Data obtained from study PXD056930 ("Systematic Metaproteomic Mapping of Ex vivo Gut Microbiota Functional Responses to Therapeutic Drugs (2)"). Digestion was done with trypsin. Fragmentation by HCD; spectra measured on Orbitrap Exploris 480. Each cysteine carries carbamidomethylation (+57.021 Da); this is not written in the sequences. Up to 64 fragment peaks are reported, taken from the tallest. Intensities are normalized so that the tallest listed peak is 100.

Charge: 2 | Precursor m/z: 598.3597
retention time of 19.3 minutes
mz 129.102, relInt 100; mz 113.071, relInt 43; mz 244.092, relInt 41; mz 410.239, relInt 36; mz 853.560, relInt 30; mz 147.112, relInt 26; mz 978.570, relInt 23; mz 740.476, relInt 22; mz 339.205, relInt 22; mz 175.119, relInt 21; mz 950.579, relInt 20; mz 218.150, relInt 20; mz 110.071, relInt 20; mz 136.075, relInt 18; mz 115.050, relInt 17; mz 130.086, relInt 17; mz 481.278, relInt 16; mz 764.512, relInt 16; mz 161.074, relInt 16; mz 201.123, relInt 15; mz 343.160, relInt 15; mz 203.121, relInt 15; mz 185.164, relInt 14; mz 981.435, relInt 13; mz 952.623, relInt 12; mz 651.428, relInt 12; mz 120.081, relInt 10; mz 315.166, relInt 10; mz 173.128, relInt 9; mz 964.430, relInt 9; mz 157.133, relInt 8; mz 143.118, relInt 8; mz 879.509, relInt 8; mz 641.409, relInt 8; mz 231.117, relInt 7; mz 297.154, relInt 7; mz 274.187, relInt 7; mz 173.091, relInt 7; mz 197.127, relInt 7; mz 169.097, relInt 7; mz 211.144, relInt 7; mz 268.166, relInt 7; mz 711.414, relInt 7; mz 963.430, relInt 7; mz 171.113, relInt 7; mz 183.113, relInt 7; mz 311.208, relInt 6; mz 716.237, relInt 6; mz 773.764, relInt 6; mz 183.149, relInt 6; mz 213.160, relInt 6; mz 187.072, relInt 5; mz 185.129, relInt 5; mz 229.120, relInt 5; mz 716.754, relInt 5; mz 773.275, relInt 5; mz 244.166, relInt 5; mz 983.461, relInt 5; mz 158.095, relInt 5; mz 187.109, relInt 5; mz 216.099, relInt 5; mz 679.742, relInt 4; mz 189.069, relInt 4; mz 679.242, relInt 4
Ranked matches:
1. GGEVIVRPAVKA | 99%
Modified residues: none
Elemental formula: C53H94N16O15
Error: -3.0 ppm
Identified fragments:
m/z 218.150: y2
m/z 641.409: y6
m/z 740.476: y7
m/z 853.560: y8
m/z 952.623: y9
m/z 115.050: b2
m/z 244.092: b3
m/z 343.160: b4
m/z 711.414: b7
m/z 879.509: b9
m/z 978.570: b10
m/z 201.123: y2-NH3
m/z 481.278: b10-NH3^2+
m/z 216.099: a3
m/z 315.166: a4
m/z 950.579: a10
m/z 268.166: int PAV